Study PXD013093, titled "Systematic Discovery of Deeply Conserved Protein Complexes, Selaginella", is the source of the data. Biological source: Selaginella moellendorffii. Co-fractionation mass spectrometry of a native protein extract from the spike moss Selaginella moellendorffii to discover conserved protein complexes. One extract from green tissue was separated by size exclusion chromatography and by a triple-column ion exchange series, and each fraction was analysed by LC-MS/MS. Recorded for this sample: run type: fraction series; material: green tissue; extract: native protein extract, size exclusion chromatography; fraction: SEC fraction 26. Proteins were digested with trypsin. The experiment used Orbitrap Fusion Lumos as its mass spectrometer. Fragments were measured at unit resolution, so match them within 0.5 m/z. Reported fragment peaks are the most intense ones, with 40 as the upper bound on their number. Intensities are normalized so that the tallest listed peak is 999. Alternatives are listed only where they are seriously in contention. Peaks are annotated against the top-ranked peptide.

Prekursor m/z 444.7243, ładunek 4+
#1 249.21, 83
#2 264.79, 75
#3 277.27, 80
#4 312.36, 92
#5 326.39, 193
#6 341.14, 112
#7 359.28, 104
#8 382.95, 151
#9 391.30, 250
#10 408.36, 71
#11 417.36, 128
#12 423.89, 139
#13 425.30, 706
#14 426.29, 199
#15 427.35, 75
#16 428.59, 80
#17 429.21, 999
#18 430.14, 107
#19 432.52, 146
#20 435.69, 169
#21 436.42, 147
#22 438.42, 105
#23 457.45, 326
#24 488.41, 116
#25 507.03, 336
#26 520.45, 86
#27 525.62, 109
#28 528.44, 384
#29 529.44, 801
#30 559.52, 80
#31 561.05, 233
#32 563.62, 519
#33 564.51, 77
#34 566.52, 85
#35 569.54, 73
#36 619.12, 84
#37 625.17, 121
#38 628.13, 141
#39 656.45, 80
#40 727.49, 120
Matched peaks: 391.30 = y3 | 528.44 = y4 | 264.79 = y4(2+) | 656.45 = y5 | 727.49 = y6 | 457.45 = y7(2+) | 507.03 = y8(2+) | 563.62 = y9(2+) | 628.13 = y10(2+) | 425.30 = b3 | 326.39 = b5(2+) | 382.95 = b6(2+) | 432.52 = b7(2+) | 525.62 = b8(2+) | 561.05 = b9(2+) | 625.17 = b10(2+) | 408.36 = b3-17 | 426.29 = b3 isotope
Proposed peptide: MRHPEIVWAQHSER
How sure: near certain, 99%
Elemental formula: C77H118N26O21S
Monoisotopic mass: 1774.8686 Da
Error: -0.3 ppm
Order not shown by the fragments: M1-H3, S12-R14